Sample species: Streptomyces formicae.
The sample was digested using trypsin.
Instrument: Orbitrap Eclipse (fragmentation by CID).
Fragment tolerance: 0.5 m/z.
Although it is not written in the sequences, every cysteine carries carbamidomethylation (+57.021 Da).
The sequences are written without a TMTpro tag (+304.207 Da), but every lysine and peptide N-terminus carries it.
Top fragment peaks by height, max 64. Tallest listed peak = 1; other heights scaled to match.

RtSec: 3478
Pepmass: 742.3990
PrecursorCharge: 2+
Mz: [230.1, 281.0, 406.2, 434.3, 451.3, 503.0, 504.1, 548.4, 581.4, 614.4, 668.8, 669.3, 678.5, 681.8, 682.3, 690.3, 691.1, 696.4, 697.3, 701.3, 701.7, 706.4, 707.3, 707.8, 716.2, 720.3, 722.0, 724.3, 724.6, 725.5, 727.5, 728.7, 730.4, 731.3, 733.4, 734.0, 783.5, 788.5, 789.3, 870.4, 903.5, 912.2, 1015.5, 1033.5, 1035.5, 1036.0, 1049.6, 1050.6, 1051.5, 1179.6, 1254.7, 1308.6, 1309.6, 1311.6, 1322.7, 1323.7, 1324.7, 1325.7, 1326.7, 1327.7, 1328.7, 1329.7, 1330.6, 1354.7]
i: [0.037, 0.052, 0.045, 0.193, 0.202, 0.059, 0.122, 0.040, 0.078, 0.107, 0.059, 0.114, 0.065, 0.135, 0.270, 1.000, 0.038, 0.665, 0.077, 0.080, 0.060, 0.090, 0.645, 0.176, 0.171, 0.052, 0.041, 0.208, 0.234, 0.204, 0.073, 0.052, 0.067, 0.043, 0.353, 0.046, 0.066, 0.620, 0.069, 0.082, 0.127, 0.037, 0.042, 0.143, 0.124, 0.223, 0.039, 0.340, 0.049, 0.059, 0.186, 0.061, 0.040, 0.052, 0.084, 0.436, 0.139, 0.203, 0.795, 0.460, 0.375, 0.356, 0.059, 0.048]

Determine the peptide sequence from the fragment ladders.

The precursor, m/z 742.3990 with charge state 2+, has neutral mass 1482.783 Da.

y fragments, read from the C-terminus, starting with one water and one proton (19.018):
y1 451.3: +432.3 = K(+304.21)
y2 614.4: +163.1 = Y
y3 701.3: +86.9 = S
y4 788.5: +87.2 = S
y5 903.5: +115.0 = D
y6 1050.6: +147.1 = F
From the last y ion up to MH+: 433.2 = E with the terminal +304.21

b series, N-terminal end first, starting from the mass of a proton (1.007):
b1 434.3: +433.3 = E with the terminal +304.21
b2 581.4: +147.1 = F
b3 696.4: +115.0 = D
b4 783.5: +87.1 = S
b5 870.4: +86.9 = S
b6 1033.5: +163.1 = Y
Step from the last b ion to MH+ less water: 432.3 = K(+304.21)

EFDSSYK is the matched peptide, and its calculated mass is 1482.785 Da.

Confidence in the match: 0.99
Peak identities: 406.2: a1, 434.3: b1, 451.3: y1, 581.4: b2, 614.4: y2, 678.5: b3-H2O, 696.4: b3, 697.3: b3+i, 701.3: y3, 733.4: parent-H2O²⁺, 783.5: b4, 788.5: y4, 789.3: y4+i, 870.4: b5, 903.5: y5, 1015.5: b6-H2O, 1033.5: b6, 1050.6: y6, 1051.5: y6+i